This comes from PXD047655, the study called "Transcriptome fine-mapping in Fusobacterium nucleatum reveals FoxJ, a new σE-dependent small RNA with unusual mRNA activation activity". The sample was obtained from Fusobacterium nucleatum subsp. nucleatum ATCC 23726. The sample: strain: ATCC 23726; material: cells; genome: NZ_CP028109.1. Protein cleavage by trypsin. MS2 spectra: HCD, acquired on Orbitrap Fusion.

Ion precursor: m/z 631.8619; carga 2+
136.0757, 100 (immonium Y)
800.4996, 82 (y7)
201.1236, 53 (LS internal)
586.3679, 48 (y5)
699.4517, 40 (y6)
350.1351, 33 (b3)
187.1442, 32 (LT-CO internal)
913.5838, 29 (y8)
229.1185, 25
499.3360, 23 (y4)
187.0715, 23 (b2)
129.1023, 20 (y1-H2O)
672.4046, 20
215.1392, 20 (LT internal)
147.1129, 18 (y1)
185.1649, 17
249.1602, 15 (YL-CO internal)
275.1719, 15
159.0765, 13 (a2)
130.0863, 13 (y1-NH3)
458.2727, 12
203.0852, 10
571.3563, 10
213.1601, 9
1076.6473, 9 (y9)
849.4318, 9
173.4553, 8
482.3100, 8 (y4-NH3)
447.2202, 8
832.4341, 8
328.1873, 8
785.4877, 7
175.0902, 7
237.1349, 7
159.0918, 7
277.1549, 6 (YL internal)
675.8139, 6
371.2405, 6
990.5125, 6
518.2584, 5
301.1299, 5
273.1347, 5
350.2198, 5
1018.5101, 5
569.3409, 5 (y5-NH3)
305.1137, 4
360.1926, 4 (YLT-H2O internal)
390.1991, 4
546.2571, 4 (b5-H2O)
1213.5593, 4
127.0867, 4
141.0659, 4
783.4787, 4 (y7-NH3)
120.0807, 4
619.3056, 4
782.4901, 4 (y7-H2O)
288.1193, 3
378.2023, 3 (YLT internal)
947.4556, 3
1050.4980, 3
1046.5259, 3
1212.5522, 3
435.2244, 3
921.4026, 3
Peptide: GEYLTLSPVRK
Estimated confidence: toss-up, 50%
Lower-ranked matches: GEYITLSPVRK (toss-up, 50%)
The I/L forms fit the peaks equally well.
Precursor neutral mass: 1261.709 Da